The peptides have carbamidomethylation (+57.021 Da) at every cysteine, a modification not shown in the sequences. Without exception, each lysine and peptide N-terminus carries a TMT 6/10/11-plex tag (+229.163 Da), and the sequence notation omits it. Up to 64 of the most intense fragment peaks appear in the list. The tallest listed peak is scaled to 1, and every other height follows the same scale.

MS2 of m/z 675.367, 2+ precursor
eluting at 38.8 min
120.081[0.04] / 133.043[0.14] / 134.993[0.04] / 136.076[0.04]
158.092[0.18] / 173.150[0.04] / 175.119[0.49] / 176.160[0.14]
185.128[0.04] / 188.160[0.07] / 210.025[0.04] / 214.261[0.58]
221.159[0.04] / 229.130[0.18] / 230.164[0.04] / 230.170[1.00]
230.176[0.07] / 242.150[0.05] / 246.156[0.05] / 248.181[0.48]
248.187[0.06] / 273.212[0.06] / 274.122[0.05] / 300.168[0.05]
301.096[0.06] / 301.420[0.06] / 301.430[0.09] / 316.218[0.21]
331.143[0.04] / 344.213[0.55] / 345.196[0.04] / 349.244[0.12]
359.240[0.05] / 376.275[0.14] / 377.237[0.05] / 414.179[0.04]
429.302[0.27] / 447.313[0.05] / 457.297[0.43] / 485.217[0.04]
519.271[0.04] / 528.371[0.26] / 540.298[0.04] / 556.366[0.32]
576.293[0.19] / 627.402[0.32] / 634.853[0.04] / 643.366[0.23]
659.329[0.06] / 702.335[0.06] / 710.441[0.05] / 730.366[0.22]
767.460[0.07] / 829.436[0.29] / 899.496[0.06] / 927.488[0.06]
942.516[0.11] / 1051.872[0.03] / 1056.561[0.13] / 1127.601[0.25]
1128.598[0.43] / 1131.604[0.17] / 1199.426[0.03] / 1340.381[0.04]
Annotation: 230.170 tag ion, 344.213 b1, 175.119 y1, 457.297 b2, 556.366 b3, 627.402 b4, 829.436 y8-CH4SO, 429.302 a2, 528.371 a3, 643.366 precursor-CH4SO++, 730.366 y7-CH4SO, 316.218 a1, 576.293 y5, 158.092 y1-NH3, 229.130 y2-NH3, 133.043 immonium C(cam), 942.516 y9-CH4SO, 767.460 b6-CH4SO, 927.488 b7-CH4SO, 659.329 y6-CH4SO, 246.156 y2, 710.441 b5-CH4SO, 359.240 y3, 331.143 int GCL, 519.271 y4
Proposed peptide: NLVAM(ox)GCLAR (prob. 0.99)
Bonds covered: 9 of 9 | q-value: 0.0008 | Source protein: Immunoglobulin heavy constant mu (Ighm, P01872) | Residues: 21-30

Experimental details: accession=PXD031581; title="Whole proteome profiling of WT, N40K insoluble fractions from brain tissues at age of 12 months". Derived from Mus musculus. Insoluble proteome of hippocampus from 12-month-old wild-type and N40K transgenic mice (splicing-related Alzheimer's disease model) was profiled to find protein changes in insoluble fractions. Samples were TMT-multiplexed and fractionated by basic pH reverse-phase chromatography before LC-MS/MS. Sample conditions: run type: fraction series; material: hippocampus; time: 12 months of age; extract: RIPA-insoluble fraction (8 M urea, 2% SDS); tmt mix: wild type and N40K transgenic; fraction: 25. The digest was prepared with trypsin. Precursors were fragmented using HCD; instrument: Q Exactive HF.